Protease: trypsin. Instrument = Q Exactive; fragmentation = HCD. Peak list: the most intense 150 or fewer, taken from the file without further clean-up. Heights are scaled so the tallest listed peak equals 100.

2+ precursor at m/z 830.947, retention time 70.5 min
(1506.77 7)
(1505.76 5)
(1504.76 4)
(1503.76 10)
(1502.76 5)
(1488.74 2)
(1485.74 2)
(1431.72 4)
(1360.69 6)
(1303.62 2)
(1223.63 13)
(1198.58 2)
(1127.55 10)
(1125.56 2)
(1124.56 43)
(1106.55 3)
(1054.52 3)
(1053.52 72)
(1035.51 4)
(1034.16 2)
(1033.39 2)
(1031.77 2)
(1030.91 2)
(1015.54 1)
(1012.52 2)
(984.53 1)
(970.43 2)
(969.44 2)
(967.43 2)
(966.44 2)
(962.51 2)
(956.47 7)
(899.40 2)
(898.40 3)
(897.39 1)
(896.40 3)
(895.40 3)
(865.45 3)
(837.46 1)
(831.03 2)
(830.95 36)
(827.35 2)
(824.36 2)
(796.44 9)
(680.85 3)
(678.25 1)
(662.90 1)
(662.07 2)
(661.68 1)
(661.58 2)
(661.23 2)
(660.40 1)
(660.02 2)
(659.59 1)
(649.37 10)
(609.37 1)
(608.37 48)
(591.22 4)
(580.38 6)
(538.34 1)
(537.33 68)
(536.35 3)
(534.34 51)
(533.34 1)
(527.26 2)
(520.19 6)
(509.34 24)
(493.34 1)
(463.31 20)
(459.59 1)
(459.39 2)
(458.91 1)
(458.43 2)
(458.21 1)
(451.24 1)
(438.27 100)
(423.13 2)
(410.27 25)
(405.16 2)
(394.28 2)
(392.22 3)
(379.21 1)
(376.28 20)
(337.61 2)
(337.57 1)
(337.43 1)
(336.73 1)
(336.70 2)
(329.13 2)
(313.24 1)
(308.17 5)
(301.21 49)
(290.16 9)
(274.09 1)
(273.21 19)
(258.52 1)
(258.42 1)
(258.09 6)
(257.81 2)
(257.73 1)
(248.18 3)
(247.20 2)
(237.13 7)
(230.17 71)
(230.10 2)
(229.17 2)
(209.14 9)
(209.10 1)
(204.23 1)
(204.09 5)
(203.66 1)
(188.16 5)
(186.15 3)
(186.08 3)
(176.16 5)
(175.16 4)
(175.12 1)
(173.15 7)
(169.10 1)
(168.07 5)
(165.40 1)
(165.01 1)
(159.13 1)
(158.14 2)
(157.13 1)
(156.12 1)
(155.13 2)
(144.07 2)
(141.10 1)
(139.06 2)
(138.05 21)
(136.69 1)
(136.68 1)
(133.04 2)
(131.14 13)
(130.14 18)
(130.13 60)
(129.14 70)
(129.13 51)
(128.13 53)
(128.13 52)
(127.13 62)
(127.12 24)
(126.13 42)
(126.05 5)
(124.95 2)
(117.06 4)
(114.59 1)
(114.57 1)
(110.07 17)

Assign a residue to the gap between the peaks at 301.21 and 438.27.
Subtraction gives 137.06, which matches the residue mass of histidine (H) (137.06).

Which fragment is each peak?
376.28  y_1
463.31  y_2
534.34  y_3
649.37  y_4
796.44  y_5
956.47  y_6
1053.52  y_7
527.26  y_7^2+
1124.56  y_8
1223.63  y_9
1360.69  y_10
680.85  y_10^2+
301.21  b_1
438.27  b_2
537.33  b_3
608.37  b_4
865.45  b_6
1012.52  b_7
1127.55  b_8
1198.58  b_9
1035.51  y_7-18
1106.55  y_8-18
273.21  a_1
410.27  a_2
509.34  a_3
580.38  a_4
837.46  a_6
984.53  a_7
830.95  prec^2+
141.10  int AP-28
169.10  int AP
209.14  int HV-28
230.10  int PC(+57.02)-28
237.13  int HV
258.09  int PC(+57.02)
308.17  int HVA
329.13  int APC(+57.02)
405.16  int PC(+57.02)F
423.13  int C(+57.02)FD
520.19  int PC(+57.02)FD
591.22  int PC(+57.02)FDA
678.25  int PC(+57.02)FDAS
110.07  imm(H)
133.04  imm(C(cam))
230.17  whole tag
126.13  reporter
127.12  reporter
127.13  reporter
128.13  reporter
128.13  reporter
129.13  reporter
129.14  reporter
130.13  reporter
130.14  reporter
131.14  reporter
538.34  b_3 isotope
609.37  b_4 isotope
1054.52  y_7 isotope
1125.56  y_8 isotope

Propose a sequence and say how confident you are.
1. (+229.16)-AHVAPC(+57.02)FDASK(+229.16) [0.99]

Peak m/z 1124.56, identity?
m/z 1124.56: y_8, the last 8 residues (APCFDASK), charge 1+.

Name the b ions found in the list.
b1, b2, b3, b4, b6, b7, b8 and b9.

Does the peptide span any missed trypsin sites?
Count: 0.